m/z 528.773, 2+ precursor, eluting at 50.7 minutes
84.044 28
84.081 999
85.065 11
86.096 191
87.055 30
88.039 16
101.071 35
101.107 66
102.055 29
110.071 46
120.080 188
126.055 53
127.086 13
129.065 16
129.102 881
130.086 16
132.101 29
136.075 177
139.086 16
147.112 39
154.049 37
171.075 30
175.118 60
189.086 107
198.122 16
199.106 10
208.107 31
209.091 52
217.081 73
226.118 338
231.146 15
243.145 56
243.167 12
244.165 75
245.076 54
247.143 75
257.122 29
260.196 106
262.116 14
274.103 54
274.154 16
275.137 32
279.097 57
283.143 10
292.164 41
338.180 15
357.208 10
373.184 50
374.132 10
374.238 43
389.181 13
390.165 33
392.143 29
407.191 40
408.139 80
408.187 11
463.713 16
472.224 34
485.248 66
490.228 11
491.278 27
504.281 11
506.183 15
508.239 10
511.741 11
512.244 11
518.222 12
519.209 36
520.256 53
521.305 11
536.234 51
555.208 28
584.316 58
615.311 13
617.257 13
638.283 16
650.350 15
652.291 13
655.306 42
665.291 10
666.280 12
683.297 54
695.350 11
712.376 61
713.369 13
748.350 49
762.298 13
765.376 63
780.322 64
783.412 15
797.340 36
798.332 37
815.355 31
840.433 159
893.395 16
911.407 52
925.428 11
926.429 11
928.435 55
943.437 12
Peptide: KYDEFNKL
Confidence in the match: 0.99
Molecular formula: C49H73N11O15
Cleavages seen: 7 of 7
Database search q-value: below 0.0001
Protein's organism: Mytilus edulis
Neutral mass: 1055.531 Da
Annotation:
imm. E-H2O	84.044
imm. K-NH3	84.081
imm. L/I	86.096
imm. N	87.055
imm. D	88.039
a1	101.107
imm. E	102.055
imm. F	120.080
y1	132.101
imm. Y	136.075
y2-NH3	243.167
y2	260.196
b2-H2O	274.154
b2-NH3	275.137
b2	292.164
y3-NH3	357.208
int(DEF-H2O)	374.132
y3	374.238
b3-H2O	389.181
b3-NH3	390.165
int(DEF)	392.143
b3	407.191
int(YDE)	408.139
y4-NH3	504.281
int(DEFN)	506.183
a4	508.239
b4-H2O	518.222
b4-NH3	519.209
parent-NH3^2+	520.256
y4	521.305
b4	536.234
int(YDEF)	555.208
y5	650.350
a5	655.306
b5-H2O	665.291
b5-NH3	666.280
b5	683.297
y6-NH3	748.350
y6	765.376
b6-NH3	780.322
b6	797.340
y7-NH3	911.407
b7	925.428
b7 iso1	926.429
y7	928.435
Looks chimeric with: SEGAQVFYR (2+, m/z 528.75): y1 175.118, b2 217.081, b3 274.103, y2 338.180, y3 485.248, y4 584.316, y5 712.376, y6 783.412, y7 840.433

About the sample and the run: The sample was obtained from Mytilus edulis. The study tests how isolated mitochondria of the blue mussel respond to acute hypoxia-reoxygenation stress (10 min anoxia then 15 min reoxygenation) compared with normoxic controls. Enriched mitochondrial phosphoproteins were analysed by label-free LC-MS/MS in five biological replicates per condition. Recorded for this sample: material: digestive gland mitochondria; extract: phosphoprotein enrichment; treatment: normoxic control. The enzyme used for digestion was trypsin. Which instrument? Q Exactive.